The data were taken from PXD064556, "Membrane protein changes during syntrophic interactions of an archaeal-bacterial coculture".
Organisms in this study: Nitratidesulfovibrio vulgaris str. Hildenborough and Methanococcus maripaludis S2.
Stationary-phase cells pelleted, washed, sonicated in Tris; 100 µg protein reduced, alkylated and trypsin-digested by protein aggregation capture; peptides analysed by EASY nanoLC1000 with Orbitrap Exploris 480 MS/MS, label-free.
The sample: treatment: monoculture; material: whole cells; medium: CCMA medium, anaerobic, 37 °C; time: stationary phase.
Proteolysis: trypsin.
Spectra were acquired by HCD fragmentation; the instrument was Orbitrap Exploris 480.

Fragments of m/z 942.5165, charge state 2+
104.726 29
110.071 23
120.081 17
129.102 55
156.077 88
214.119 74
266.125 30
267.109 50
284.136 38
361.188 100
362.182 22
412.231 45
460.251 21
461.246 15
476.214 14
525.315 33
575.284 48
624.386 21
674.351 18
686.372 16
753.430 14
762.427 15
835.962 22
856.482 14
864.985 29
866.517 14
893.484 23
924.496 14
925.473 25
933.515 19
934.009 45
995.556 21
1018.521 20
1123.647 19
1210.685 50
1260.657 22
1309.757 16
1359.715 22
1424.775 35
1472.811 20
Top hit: VNFVDVSKELEVLKQH, 0.99
Mods: none; Formula: C85H138N22O26; Calculated mass: 1883.0153 Da; Backbone bonds with an ion: 14 of 15; Protein match: Replication protein A (rpa, Q6LYF9); Protein's organism: Methanococcus maripaludis; Measured neutral mass: 1883.018 Da
Peak assignments:
m/z 156.08: y1
m/z 284.14: y2
m/z 412.23: y3
m/z 525.32: y4
m/z 624.39: y5
m/z 753.43: y6
m/z 866.52: y7
m/z 995.56: y8
m/z 1123.65: y9
m/z 1210.69: y10
m/z 1309.76: y11
m/z 1424.78: y12
m/z 762.43: y13²⁺
m/z 835.96: y14²⁺
m/z 214.12: b2
m/z 361.19: b3
m/z 460.25: b4
m/z 575.28: b5
m/z 674.35: b6
m/z 1018.52: b9
m/z 1260.66: b11
m/z 1359.72: b12
m/z 1472.81: b13
m/z 864.99: b15²⁺
m/z 266.13: y2-H2O
m/z 267.11: y2-NH3
m/z 933.52: precursor-H2O²⁺
m/z 934.01: precursor-NH3²⁺
m/z 476.21: internal NFVD
m/z 110.07: imm(H)
m/z 120.08: imm(F)